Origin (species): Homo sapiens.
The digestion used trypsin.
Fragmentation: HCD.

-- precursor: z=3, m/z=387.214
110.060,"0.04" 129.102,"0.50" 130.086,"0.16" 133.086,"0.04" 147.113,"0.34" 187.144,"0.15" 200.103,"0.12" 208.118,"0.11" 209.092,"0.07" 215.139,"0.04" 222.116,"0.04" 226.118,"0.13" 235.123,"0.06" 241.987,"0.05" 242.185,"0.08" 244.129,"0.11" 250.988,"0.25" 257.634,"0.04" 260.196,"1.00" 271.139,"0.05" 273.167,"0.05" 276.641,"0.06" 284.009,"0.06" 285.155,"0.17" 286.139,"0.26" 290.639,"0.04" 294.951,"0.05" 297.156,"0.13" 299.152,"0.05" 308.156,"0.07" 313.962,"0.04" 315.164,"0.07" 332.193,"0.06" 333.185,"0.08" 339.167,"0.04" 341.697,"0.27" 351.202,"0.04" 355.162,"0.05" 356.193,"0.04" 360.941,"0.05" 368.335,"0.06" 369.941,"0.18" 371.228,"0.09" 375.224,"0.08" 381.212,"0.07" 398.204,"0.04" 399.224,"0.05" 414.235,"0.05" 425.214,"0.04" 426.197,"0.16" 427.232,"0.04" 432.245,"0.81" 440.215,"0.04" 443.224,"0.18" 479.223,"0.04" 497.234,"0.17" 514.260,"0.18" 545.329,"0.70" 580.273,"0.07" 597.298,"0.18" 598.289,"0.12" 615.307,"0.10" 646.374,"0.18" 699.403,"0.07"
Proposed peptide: DKAQATLGDLK
Match confidence: 0.99
PTMs: none
Formula: C49H86N14O18
Matched intensity: 75%
Bonds covered: 9 of 10
Source protein: Complexin-3 (CPLX3, Q8WVH0)
Protein's organism: Homo sapiens
Observed mass: 1158.620 Da
Ion assignments: 260.196 y2; 432.245 y4; 545.329 y5; 129.102 y1-H2O; 147.113 y1; 286.139 LGD internal; 597.298 b6-H2O; 443.224 b4; 514.260 b5; 646.374 y6; 497.234 b5-NH3; 130.086 y1-NH3; 426.197 b4-NH3; 187.144 TL-CO internal; 226.118 b2-H2O; 297.156 b3-H2O; 200.103 AQ internal; 598.289 b6-NH3; 244.129 b2; 615.307 b6; 242.185 y2-H2O; 375.224 y3; 308.156 b6^2+; 315.164 b3; 381.212 precursor-H2O^3+; 699.403 y7-H2O; 299.152 b6-H2O^2+; 271.139 AQA internal; 414.235 y4-H2O; 399.224 LGDL internal; 273.167 y5^2+; 215.139 TL internal; 222.116 b4^2+; 425.214 b4-H2O; 257.634 b5^2+